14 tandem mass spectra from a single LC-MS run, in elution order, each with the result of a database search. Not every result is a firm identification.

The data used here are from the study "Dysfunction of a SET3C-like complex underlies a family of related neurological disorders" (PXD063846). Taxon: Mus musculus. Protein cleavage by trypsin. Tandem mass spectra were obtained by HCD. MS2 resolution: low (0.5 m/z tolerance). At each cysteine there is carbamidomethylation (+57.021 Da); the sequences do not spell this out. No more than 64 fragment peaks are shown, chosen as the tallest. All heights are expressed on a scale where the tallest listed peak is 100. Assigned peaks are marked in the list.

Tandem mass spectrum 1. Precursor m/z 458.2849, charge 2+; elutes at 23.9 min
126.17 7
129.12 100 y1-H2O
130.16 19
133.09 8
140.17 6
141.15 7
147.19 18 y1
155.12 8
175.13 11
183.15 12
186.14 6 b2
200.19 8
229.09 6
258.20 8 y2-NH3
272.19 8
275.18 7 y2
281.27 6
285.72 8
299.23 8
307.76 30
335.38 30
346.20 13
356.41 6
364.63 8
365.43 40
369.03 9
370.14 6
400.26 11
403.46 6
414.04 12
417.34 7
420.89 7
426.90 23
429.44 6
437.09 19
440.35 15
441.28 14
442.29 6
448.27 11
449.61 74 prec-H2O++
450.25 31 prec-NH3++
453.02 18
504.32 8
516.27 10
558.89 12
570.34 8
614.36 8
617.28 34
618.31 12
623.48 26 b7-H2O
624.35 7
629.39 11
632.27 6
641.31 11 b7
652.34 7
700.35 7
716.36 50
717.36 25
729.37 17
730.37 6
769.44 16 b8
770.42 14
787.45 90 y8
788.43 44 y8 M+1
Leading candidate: KGPSSAIKK
ID confidence: tentative
Also possible: QGTIKIQK (doubtful)

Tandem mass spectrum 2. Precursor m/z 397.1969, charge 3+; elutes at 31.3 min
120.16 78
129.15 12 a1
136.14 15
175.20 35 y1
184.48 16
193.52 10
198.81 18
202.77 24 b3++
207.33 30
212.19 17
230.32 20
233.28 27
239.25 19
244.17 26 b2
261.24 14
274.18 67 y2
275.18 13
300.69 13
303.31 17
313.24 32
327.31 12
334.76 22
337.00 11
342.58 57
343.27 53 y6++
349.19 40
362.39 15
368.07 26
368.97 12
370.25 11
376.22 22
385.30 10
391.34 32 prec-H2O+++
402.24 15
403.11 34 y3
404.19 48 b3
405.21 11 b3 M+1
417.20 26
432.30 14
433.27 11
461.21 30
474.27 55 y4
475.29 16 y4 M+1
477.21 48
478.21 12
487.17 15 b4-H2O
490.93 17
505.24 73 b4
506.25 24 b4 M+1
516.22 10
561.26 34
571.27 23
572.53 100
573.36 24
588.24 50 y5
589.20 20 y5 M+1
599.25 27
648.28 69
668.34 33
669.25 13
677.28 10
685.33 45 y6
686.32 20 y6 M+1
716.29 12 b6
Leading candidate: RSCTPNAEVR
ID confidence: confident
Also possible: nothing close

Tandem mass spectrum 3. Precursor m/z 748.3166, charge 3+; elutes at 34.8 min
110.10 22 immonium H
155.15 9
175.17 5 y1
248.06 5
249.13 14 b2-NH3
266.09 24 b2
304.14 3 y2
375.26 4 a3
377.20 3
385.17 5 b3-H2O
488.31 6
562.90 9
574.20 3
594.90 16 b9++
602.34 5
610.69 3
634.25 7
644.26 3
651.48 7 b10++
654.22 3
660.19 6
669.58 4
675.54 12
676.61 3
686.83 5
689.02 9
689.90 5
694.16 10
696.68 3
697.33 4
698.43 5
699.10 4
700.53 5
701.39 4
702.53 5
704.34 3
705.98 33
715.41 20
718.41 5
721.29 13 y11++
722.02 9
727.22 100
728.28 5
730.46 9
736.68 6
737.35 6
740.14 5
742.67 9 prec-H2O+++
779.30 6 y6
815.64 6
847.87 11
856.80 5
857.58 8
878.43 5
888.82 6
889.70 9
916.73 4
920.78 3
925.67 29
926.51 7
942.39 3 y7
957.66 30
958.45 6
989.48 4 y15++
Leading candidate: HQHM[Oxidation]HDRDDLYAEQM[Oxidation]ER
ID confidence: confident
Also possible: nothing close

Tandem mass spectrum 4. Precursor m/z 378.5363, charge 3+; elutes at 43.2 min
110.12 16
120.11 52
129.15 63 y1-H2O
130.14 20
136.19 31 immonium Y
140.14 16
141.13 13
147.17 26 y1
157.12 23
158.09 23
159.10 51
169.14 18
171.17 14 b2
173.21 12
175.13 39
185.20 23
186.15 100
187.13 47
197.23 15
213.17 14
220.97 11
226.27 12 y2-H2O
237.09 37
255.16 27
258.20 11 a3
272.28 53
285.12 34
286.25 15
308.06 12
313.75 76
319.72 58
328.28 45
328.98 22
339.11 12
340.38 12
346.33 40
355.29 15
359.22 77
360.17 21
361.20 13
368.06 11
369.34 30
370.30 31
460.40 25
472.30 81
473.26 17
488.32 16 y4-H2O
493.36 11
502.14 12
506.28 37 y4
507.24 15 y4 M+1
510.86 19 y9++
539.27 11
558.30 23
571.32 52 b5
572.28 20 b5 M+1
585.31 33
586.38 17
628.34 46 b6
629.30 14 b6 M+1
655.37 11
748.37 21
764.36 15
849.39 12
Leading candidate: LGDREGYVPK
ID confidence: fairly confident
Also possible: nothing close

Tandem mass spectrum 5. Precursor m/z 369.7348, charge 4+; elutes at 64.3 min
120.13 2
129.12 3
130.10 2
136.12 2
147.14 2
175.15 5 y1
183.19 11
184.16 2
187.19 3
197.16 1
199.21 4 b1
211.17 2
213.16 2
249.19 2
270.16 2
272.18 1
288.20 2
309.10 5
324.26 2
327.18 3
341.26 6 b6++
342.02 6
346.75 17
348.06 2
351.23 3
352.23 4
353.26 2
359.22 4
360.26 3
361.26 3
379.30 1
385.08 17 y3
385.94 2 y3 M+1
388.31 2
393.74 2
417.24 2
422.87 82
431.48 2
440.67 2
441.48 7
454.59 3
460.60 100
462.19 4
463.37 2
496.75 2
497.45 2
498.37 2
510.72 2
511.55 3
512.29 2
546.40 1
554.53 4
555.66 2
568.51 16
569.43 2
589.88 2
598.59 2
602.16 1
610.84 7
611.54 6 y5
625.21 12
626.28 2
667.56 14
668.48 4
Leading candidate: [Acetyl]-RAPSARALLLIPR
ID confidence: fairly confident
Also possible: nothing close

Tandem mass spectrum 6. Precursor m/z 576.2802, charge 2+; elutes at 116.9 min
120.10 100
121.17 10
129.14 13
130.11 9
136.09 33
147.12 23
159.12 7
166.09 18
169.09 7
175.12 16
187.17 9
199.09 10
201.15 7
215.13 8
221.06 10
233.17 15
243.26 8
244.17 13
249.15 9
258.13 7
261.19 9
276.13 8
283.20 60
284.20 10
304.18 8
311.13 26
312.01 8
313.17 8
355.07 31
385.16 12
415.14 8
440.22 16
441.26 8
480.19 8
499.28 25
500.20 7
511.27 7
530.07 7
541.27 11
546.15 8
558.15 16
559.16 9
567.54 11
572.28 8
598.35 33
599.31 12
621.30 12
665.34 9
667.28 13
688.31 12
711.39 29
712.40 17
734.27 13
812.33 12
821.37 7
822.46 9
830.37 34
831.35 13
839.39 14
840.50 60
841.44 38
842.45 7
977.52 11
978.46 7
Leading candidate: no confident match

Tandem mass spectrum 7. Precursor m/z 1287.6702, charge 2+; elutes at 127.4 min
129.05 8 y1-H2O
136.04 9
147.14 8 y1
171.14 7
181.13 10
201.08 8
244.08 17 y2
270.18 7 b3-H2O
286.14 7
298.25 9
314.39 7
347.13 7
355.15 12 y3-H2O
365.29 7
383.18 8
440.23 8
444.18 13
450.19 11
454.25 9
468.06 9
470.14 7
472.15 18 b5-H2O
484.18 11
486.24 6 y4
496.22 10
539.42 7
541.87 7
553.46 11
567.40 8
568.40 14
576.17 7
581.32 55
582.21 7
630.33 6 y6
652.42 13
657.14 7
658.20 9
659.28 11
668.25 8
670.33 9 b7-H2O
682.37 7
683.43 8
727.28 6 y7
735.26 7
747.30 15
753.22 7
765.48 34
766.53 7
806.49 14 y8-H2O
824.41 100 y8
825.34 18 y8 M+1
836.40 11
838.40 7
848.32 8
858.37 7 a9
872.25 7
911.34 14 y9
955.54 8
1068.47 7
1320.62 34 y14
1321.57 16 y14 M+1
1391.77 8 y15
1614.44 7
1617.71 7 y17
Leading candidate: ADTTTPTPTAILAPGSPASPPGSLEPK
ID confidence: fairly confident
Also possible: nothing close

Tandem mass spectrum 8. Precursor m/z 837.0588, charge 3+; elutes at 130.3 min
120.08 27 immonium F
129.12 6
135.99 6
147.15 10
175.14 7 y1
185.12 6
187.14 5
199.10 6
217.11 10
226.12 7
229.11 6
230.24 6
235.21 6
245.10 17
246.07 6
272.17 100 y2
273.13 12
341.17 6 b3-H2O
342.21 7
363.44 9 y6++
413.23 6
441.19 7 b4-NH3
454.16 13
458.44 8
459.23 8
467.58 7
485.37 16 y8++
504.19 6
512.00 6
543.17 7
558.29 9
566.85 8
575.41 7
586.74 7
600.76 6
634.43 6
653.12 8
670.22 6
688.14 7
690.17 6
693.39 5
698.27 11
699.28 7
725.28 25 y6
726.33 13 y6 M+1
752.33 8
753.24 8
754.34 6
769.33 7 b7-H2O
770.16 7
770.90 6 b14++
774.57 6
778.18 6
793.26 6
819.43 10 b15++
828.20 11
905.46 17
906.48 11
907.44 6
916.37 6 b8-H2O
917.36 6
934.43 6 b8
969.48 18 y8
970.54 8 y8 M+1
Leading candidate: QTEVETVM[Oxidation]SEVSGFPM[Oxidation]PQLDPR
ID confidence: fairly confident
Also possible: nothing close

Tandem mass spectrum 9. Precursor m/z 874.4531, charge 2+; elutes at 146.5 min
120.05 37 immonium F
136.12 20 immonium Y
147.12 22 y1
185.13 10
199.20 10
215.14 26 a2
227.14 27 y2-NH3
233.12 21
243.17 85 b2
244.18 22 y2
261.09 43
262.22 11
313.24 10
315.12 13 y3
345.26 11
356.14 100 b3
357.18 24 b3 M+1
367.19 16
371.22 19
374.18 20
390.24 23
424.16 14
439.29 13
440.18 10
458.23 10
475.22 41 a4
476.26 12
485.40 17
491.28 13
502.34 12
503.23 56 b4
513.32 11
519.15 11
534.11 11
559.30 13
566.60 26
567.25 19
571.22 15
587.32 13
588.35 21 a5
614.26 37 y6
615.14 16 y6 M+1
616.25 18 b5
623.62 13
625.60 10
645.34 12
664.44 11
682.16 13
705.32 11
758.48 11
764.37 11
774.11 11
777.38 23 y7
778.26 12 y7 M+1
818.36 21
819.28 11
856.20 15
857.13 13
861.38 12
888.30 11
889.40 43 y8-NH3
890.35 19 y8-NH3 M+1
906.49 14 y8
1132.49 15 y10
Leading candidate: LELFLPEEYPMAAPK
ID confidence: confident
Also possible: nothing close

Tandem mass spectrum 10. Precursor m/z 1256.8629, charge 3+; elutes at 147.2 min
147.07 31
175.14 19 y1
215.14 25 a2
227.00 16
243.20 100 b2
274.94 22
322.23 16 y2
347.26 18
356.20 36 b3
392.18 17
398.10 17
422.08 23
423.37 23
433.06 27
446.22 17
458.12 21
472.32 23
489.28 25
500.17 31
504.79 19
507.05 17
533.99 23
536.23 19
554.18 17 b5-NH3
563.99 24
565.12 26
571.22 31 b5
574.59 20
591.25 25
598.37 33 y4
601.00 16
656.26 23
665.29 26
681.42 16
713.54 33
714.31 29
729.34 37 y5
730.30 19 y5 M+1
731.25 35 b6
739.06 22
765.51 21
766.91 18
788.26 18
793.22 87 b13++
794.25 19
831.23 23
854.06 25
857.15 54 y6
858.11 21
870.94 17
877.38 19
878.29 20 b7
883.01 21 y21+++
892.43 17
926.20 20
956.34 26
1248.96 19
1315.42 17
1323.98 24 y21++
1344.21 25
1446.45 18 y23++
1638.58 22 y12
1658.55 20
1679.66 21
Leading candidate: LEITNCFPFPQHTEDDADFDEVQYQMEM[Oxidation]M[Oxidation]R
ID confidence: leaning
Also possible: LEITNCFPFPQHTEDDADFDEVQYQM[Oxidation]EMM[Oxidation]R (doubtful); LEITNCFPFPQHTEDDADFDEVQYQM[Oxidation]EM[Oxidation]MR (doubtful)

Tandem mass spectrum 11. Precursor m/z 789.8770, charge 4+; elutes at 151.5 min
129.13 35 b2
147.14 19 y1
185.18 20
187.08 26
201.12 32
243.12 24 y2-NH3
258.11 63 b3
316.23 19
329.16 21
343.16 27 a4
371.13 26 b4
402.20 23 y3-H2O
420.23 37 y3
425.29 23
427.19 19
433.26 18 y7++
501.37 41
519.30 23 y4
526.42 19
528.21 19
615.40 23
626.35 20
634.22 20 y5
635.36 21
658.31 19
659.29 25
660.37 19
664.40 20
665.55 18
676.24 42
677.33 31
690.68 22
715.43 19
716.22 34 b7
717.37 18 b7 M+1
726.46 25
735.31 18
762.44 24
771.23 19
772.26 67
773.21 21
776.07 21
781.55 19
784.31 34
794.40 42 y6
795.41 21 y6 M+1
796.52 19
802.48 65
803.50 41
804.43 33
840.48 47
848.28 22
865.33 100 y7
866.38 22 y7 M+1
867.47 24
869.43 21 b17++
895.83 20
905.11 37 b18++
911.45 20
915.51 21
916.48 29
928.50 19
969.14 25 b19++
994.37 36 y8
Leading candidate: GAELSEENSEGGLHVDLAQIIEACDVCLK
ID confidence: tentative
Also possible: GAEISEENSEGGLHVDLAQIIEACDVCLK (tentative)

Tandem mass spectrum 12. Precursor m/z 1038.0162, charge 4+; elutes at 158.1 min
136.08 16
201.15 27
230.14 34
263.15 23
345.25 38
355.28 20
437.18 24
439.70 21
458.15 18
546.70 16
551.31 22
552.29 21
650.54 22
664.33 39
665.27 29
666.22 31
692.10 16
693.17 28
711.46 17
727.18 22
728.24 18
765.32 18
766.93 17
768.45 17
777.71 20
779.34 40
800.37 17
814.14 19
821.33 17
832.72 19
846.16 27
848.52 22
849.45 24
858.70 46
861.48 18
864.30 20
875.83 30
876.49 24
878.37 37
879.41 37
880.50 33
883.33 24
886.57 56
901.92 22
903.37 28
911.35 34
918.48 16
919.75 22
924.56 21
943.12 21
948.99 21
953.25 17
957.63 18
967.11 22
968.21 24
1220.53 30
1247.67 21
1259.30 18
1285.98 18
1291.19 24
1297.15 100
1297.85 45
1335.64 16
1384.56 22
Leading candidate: no confident match

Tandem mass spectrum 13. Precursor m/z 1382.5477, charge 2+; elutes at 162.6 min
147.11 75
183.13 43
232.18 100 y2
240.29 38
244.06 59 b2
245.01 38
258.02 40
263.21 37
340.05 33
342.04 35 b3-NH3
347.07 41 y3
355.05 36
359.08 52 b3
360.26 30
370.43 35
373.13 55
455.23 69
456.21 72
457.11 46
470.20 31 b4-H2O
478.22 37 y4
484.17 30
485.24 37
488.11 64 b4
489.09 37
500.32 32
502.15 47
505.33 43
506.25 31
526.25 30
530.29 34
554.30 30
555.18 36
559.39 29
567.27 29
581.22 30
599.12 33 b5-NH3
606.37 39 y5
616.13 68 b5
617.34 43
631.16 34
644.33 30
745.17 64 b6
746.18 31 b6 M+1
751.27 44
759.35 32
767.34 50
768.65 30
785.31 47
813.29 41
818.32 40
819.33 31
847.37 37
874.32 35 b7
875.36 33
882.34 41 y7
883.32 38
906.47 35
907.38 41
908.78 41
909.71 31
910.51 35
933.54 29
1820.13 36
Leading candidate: DQDEQEELDFLFDEEM[Oxidation]EQMDGR
ID confidence: fairly confident
Also possible: DQDEQEELDFLFDEEMEQM[Oxidation]DGR (doubtful)

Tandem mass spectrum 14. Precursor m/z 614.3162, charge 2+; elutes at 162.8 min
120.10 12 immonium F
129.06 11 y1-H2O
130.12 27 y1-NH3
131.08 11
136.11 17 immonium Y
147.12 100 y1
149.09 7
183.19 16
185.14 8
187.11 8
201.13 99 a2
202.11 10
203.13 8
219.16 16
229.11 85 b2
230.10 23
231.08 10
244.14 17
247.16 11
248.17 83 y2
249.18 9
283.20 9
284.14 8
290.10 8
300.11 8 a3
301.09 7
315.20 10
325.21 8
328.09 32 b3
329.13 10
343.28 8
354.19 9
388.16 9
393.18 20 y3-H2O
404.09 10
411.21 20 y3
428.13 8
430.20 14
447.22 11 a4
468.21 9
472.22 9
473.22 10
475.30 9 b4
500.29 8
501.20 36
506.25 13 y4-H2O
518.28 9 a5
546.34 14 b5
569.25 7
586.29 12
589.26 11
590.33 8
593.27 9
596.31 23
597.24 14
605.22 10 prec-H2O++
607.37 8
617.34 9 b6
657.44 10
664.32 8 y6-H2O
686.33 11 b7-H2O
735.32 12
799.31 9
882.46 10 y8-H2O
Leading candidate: DIVFAASLYTQ
ID confidence: confident
Also possible: nothing close